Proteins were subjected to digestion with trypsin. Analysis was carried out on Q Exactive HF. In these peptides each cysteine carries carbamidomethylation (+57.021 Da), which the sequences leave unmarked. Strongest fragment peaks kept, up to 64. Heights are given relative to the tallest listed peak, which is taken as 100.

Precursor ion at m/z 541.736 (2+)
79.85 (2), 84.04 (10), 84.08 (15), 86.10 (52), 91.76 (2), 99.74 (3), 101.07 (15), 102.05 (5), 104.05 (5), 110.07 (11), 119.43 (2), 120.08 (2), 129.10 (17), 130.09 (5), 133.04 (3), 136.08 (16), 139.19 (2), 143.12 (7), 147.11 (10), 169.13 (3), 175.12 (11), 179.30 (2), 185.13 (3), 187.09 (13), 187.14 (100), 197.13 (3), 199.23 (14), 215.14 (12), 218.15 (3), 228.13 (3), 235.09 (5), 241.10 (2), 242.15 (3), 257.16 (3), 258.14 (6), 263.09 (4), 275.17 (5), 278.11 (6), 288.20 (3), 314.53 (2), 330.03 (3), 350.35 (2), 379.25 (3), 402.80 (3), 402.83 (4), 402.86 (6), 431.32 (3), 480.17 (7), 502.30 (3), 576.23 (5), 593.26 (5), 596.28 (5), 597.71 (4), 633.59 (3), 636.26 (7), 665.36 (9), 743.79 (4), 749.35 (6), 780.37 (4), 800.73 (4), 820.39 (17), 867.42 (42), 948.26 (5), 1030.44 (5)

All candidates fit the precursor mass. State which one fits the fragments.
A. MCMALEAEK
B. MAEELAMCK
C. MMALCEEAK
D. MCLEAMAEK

Candidate C.

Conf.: very strong, 99%
Peak labels:
86.10: imm. L/I
820.39: y7
129.10: y1-18
84.08: imm. K-17
84.04: imm. E-18
147.11: y1
636.26: y5
749.35: y6
104.05: imm. M
102.05: imm. E
235.09: a2
130.09: y1-17
263.09: b2
218.15: y2
133.04: imm. C(cam)